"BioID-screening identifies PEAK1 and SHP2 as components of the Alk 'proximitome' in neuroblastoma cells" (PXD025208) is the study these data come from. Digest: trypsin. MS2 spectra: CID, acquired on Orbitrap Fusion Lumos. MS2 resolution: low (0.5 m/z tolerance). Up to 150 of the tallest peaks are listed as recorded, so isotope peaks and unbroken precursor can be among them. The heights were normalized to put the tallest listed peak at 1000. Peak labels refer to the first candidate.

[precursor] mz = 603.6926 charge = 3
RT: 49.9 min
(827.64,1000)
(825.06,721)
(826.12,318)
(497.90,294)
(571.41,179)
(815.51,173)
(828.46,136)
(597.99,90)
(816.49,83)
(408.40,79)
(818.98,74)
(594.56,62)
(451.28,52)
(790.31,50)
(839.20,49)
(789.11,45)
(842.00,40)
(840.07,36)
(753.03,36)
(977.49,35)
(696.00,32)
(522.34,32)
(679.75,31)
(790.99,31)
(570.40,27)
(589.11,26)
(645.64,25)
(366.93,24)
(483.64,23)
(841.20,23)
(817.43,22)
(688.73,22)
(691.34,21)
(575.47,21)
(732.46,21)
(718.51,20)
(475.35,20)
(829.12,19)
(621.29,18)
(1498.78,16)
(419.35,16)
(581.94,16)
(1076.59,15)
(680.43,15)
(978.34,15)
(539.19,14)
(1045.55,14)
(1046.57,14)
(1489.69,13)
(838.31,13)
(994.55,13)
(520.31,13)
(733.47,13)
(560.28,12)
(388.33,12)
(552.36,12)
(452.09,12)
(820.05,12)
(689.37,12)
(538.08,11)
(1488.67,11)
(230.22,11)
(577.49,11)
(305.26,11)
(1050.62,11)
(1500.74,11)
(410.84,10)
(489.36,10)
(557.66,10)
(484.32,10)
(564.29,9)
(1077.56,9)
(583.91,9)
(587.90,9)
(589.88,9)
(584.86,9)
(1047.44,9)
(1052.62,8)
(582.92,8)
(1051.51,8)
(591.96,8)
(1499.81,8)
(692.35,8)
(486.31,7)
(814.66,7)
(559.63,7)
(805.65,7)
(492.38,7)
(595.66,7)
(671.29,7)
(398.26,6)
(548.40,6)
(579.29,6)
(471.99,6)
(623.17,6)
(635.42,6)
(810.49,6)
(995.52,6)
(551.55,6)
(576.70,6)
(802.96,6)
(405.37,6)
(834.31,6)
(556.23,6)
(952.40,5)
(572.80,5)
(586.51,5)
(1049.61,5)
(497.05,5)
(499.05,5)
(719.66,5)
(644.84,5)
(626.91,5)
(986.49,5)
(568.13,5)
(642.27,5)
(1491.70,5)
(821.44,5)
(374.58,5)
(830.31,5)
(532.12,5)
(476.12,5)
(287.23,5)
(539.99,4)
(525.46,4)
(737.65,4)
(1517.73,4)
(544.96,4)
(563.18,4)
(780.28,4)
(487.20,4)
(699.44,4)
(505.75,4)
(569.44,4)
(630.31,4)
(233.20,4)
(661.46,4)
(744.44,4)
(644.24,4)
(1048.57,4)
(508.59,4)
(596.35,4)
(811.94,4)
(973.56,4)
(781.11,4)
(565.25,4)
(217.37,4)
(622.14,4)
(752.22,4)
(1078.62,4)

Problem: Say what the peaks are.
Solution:
408.40  y(5)²⁺
451.28  y(1)
452.09  y(1)+i
497.90  b(6)²⁺
522.34  y(2)
597.99  precursor-H2O³⁺
645.64  y(9)²⁺
679.75  b(10)²⁺
691.34  b(4)
692.35  b(4)+i
696.00  y(10)²⁺
815.51  y(5)
816.49  y(5)+i
977.49  b(6)-NH3
978.34  b(6)-NH3+i

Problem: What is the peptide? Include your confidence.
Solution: [TMTpro]-NTGNFRPPVAK[TMTpro]
Match confidence: 0.99
Close rivals: none

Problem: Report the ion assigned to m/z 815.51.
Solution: That peak, m/z 815.51, is y(5): the last 5 residues (PPVAK), charge 1+.

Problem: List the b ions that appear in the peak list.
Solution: b4, b6 and b10.